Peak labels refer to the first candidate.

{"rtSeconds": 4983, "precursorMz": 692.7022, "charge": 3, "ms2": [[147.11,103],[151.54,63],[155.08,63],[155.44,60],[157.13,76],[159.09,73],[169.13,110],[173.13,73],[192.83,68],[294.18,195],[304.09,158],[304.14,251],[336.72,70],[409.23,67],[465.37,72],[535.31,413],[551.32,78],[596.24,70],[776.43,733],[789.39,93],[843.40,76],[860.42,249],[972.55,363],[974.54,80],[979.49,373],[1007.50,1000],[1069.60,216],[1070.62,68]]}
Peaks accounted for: {"147.11": "y1+ +K", "294.18": "y2+ +F", "551.32": "y5+ +SLG", "776.43": "y7+ +PQ", "972.55": "y9+ +PV", "1069.60": "y10+ +P", "535.31": "y10++", "789.39": "b7+", "860.42": "b8+ +A", "1007.50": "b9+ +F", "843.40": "b8-NH3+", "979.49": "a9+"}
Sequences that fit: {"GALFRDEAFPPVPQSLGFK": "99%"}
Theoretical neutral mass: 2075.0840 Da
Explained intensity: 73%
Cleavages seen: 8 of 18
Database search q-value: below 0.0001
Protein: Calpain-1 catalytic subunit (CAPN1, Q27970)
Protein positions: 53-71
Order not shown by the fragments: G1-E7, P11-V12, P13-Q14, S15-G17

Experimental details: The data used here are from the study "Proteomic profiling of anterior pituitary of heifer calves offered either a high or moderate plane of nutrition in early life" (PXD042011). In terms of species, the sample is from Bos taurus. Sample conditions: material: anterior pituitary; time: 21 weeks of age. Cleavage enzyme: trypsin. The measurements used Q Exactive HF as the mass spectrometer and HCD for fragmentation.